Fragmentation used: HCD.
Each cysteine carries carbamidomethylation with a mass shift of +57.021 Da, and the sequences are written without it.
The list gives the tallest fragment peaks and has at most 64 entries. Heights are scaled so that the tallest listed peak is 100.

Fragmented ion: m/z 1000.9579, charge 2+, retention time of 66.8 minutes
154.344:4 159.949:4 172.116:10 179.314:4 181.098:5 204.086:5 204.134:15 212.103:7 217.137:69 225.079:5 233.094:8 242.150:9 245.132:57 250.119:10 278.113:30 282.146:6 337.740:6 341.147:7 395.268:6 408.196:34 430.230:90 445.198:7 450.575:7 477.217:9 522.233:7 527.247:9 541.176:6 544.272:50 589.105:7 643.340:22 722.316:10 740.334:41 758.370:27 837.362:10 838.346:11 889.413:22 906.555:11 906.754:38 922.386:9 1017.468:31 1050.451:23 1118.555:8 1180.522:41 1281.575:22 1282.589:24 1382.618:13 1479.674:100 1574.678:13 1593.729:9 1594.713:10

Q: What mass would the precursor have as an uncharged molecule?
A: 1999.901 Da, calculated as (m/z − 1.00728) × 2.

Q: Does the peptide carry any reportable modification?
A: Nope.

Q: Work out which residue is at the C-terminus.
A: It is lysine (K).

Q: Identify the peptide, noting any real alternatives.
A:
#1 MLYNPTTYQMDVNPEGK: high, 99%

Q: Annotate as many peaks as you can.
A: {"y2": 204.13, "y4": 430.23, "y5": 544.27, "y6": 643.34, "y7": 758.37, "y8": 889.41, "y9": 1017.47, "y10": 1180.52, "y11": 1281.58, "y12": 1382.62, "y13": 1479.67, "y13++": 740.33, "y14": 1593.73, "b2": 245.13, "b3": 408.20, "b4": 522.23, "y5-NH3": 527.25, "a2": 217.14, "internal NP": 212.10, "internal YN-CO": 250.12, "internal YN": 278.11, "internal NPE": 341.15, "internal PTTYQM": 722.32, "y11 isotope": 1282.59}

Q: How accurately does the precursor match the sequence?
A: Computed m/z 1000.9583, giving -0.4 ppm error.

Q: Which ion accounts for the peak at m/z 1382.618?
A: The ion observed at m/z 1382.618 is y12. It represents the last 12 residues (TTYQMDVNPEGK), charge 1+.

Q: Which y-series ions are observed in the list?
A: y2, y4, y5, y6, y7, y8, y9, y10, y11, y12, y13 and y14.